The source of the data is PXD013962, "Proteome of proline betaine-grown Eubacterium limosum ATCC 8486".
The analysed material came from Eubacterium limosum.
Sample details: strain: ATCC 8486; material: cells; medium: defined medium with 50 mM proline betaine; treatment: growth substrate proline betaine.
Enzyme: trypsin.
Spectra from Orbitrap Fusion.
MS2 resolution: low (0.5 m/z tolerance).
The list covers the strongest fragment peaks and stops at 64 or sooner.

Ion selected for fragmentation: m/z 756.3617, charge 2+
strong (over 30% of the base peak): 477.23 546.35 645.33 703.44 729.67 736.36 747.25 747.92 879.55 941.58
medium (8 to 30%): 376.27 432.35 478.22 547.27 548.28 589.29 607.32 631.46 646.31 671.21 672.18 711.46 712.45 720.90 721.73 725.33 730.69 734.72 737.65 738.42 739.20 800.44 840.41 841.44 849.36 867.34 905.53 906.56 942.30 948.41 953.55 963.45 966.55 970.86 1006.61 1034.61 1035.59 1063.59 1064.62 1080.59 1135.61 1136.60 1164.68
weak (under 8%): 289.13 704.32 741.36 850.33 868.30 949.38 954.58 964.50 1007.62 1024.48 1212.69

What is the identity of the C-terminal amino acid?
Arginine [R].

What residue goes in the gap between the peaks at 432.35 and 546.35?
The gap is 114.00, which matches asparagine (N), residue mass 114.04.

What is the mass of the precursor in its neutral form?
1510.709 Da, the result of (m/z minus 1.00728) times 2.

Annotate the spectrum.
432.35: y4
546.35: y5 +N
645.33: y6 +V
905.53: y8 +FI
1006.61: y9 +T
1063.59: y10 +G
1164.68: y11 +T
607.32: b6
867.34: b8 +FI
966.55: b9 +V
1080.59: b10 +N
741.36: y7-17
589.29: b6-18
736.36: b7-18
849.36: b8-18
948.41: b9-18
747.25: precursor-18^2
547.27: y5 M+1
646.31: y6 M+1
850.33: b8-18 M+1
868.30: b8 M+1
906.56: y8 M+1
949.38: b9-18 M+1
1007.62: y9 M+1
1064.62: y10 M+1

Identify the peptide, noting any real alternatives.
MTDTGTFIVNGAER
Confidence: 0.99

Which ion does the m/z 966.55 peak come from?
The peak at m/z 966.55 is assigned to b9, which represents the first 9 residues (MTDTGTFIV), charge 1+.

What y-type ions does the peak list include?
y4, y5, y6, y8, y9, y10 and y11.

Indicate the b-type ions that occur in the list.
b6, b8, b9 and b10.

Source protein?
DNA-directed RNA polymerase subunit beta (rpoB, A0AAC9W5P9), residues 118 to 131.